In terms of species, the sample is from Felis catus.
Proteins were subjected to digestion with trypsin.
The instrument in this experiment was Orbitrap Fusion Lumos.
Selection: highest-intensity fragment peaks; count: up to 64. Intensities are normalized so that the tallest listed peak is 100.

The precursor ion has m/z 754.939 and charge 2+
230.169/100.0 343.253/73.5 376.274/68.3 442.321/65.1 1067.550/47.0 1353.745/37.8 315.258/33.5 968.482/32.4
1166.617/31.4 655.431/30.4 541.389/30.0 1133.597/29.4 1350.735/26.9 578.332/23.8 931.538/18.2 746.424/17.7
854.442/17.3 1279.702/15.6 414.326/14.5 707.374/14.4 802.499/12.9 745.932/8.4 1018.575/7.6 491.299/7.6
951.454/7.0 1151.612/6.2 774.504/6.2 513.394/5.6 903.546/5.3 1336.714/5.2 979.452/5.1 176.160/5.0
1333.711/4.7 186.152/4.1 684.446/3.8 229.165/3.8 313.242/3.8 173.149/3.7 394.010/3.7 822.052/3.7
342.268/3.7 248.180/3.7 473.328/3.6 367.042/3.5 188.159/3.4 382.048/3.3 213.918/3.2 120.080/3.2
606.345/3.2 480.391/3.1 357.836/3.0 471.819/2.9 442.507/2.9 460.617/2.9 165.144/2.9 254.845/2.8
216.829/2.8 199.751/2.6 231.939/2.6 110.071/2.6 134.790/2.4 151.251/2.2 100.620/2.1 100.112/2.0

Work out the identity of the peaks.
376.274 [y(1) +K(tmt)], 491.299 [y(2) +D], 578.332 [y(3) +S], 707.374 [y(4) +E], 854.442 [y(5) +F], 968.482 [y(6) +N], 1067.550 [y(7) +V], 1166.617 [y(8) +V], 343.253 [b(1) +(tmt)-L], 442.321 [b(2) +V], 541.389 [b(3) +V], 655.431 [b(4) +N], 802.499 [b(5) +F], 931.538 [b(6) +E], 1018.575 [b(7) +S], 1133.597 [b(8) +D], 951.454 [y(6)-NH3], 315.258 [a(1)], 414.326 [a(2)], 513.394 [a(3)], 774.504 [a(5)], 903.546 [a(6)], 745.932 [precursor-H2O^2], 746.424 [precursor-NH3^2], 120.080 [imm(F)], 230.169 [intact tag]

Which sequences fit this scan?
* (tmt)-LVVNFESDK(tmt) (0.99)

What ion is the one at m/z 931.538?
What appears at m/z 931.538 is b(6), namely the first 6 residues (LVVNFE), charge 1+.

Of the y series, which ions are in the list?
y1, y2, y3, y4, y5, y6, y7 and y8.